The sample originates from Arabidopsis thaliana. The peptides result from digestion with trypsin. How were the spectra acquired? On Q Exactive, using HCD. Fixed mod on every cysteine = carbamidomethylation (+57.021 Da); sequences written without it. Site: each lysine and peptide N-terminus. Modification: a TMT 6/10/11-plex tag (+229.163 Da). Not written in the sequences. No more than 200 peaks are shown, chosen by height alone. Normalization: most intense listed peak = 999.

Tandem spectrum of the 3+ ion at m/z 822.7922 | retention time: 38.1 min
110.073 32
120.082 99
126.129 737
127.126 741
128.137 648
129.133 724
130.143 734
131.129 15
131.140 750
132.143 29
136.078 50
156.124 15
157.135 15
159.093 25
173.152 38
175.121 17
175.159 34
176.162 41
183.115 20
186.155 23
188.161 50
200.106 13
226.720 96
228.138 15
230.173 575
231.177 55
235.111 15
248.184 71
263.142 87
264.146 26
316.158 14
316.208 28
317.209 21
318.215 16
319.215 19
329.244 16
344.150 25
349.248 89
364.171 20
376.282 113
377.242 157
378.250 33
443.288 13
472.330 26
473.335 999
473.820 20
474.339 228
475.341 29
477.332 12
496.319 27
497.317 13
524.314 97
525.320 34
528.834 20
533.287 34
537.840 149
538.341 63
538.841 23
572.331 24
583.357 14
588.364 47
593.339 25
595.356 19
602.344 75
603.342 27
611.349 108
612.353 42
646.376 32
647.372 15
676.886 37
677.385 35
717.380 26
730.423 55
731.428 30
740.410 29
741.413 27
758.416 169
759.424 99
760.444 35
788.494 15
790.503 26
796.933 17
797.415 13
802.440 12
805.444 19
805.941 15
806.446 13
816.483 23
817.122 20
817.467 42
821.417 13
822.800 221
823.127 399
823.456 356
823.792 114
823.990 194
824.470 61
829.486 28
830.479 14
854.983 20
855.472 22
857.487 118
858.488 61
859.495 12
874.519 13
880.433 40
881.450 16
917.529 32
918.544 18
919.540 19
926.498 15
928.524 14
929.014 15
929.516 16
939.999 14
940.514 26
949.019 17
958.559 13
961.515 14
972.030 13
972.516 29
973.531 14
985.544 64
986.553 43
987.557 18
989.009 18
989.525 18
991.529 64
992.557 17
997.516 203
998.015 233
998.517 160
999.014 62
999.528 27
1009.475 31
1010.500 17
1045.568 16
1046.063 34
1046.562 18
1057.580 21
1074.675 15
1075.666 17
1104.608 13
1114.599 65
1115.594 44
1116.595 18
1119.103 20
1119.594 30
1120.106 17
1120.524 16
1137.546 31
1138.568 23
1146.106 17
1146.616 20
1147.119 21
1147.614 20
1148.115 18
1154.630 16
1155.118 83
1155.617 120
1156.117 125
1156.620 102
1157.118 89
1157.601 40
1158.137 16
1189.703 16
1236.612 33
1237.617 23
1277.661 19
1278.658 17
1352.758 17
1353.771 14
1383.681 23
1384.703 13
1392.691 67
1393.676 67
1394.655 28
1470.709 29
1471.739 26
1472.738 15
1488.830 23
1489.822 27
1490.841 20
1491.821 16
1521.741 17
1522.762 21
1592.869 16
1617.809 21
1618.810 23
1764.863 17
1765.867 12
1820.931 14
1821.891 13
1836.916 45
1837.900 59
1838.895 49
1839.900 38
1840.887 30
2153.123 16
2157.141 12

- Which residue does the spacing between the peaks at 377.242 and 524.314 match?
  The difference is 147.072, which corresponds to phenylalanine (F), residue mass 147.068.

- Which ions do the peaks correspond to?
  m/z 376.282: y1
m/z 473.335: y2
m/z 588.364: y3
m/z 1074.675: y5
m/z 537.840: y5²⁺
m/z 1189.703: y6
m/z 595.356: y6²⁺
m/z 1352.758: y7
m/z 676.886: y7²⁺
m/z 805.444: y9²⁺
m/z 854.983: y10²⁺
m/z 928.524: y11²⁺
m/z 972.030: y12²⁺
m/z 1045.568: y13²⁺
m/z 377.242: b1
m/z 524.314: b2
m/z 611.349: b3
m/z 758.416: b4
m/z 857.487: b5
m/z 985.544: b6
m/z 1114.599: b7
m/z 1277.661: b8
m/z 1392.691: b9
m/z 1521.741: b10
m/z 939.999: b11²⁺
m/z 997.516: b12²⁺
m/z 1046.063: b13²⁺
m/z 528.834: y5-H2O²⁺
m/z 1592.869: y9-NH3
m/z 796.933: y9-NH3²⁺
m/z 593.339: b3-H2O
m/z 740.410: b4-H2O
m/z 989.009: b12-NH3²⁺
m/z 349.248: a1
m/z 496.319: a2
m/z 583.357: a3
m/z 730.423: a4
m/z 829.486: a5
m/z 817.122: parent-NH3³⁺
m/z 822.800: parent³⁺
m/z 228.138: int VQ
m/z 235.111: int FS
m/z 602.344: int DEK
m/z 717.380: int DEKD
m/z 120.082: imm. F
m/z 136.078: imm. Y
m/z 230.173: cleaved tag
m/z 126.129: reporter ion
m/z 127.126: reporter ion
m/z 128.137: reporter ion
m/z 129.133: reporter ion
m/z 130.143: reporter ion
m/z 131.140: reporter ion
m/z 132.143: reporter ion 13C
m/z 231.177: cleaved tag 13C
m/z 378.250: b1 13C
m/z 474.339: y2 13C
m/z 475.341: y2 13C2
m/z 497.317: a2 13C
m/z 525.320: b2 13C
m/z 538.341: y5²⁺ 13C
m/z 538.841: y5²⁺ 13C2
m/z 603.342: int DEK 13C
m/z 612.353: b3 13C
m/z 677.385: y7²⁺ 13C
m/z 731.428: a4 13C
m/z 741.413: b4-H2O 13C
m/z 759.424: b4 13C
m/z 805.941: y9²⁺ 13C
m/z 806.446: y9²⁺ 13C2
m/z 817.467: parent-NH3³⁺ 13C
m/z 823.127: parent³⁺ 13C
m/z 823.456: parent³⁺ 13C2
m/z 823.792: parent³⁺ 13C3
m/z 830.479: a5 13C
m/z 855.472: y10²⁺ 13C
m/z 858.488: b5 13C
m/z 859.495: b5 13C2
m/z 929.014: y11²⁺ 13C
m/z 929.516: y11²⁺ 13C2
m/z 940.514: b11²⁺ 13C
m/z 972.516: y12²⁺ 13C
m/z 986.553: b6 13C
m/z 987.557: b6 13C2
m/z 989.525: b12-NH3²⁺ 13C
m/z 998.015: b12²⁺ 13C
m/z 998.517: b12²⁺ 13C2
m/z 999.014: b12²⁺ 13C3
m/z 1046.562: b13²⁺ 13C
m/z 1075.666: y5 13C
m/z 1115.594: b7 13C
m/z 1116.595: b7 13C2
m/z 1278.658: b8 13C
m/z 1353.771: y7 13C
m/z 1393.676: b9 13C
m/z 1522.762: b10 13C

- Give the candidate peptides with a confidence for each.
  FFSFVQEYDEKDPK - 99%

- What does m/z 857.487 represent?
  The identity of the m/z 857.487 peak is b5: the first 5 residues (FFSFV), charge 1+.

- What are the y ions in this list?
  y1, y2, y3, y5, y6, y7, y9, y10, y11, y12 and y13.

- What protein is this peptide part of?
  Guanosine nucleotide diphosphate dissociation inhibitor 2 (GDI2, O24653), residues 142 to 155.

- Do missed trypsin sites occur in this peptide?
  The number of missed sites is 1: after K11.